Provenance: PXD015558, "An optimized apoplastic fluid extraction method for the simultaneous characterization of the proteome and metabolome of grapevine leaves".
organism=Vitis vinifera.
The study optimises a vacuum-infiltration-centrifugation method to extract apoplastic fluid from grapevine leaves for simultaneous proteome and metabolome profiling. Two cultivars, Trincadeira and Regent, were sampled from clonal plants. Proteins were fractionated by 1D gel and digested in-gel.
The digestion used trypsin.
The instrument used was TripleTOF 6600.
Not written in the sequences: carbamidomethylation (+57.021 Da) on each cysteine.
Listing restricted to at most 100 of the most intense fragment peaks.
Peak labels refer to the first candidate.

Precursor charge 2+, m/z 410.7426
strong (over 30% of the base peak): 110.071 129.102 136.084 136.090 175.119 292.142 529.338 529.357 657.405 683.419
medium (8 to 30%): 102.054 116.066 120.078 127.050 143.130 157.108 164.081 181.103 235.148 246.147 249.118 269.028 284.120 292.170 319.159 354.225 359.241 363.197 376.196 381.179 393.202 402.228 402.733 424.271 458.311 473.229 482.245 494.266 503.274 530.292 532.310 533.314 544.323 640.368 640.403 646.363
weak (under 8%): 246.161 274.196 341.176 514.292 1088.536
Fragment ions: 175.119 [y1+]; 359.241 [y3+]; 458.311 [y4+]; 529.338 [y5+]; 657.405 [y6+]; 164.081 [b1+]; 292.142 [b2+]; 646.363 [b6+]; 157.108 [y1-H2O+]; 640.368 [y6-NH3+]; 136.090 [a1+]; 402.228 [prec-NH3++]; 110.071 [Imm-H]; 402.733 [prec-NH3++ iso1]
Ranking: {"[Delta:H(2)C(2)]-HQAVALR": "medium"}
Neutral mass: 819.471 Da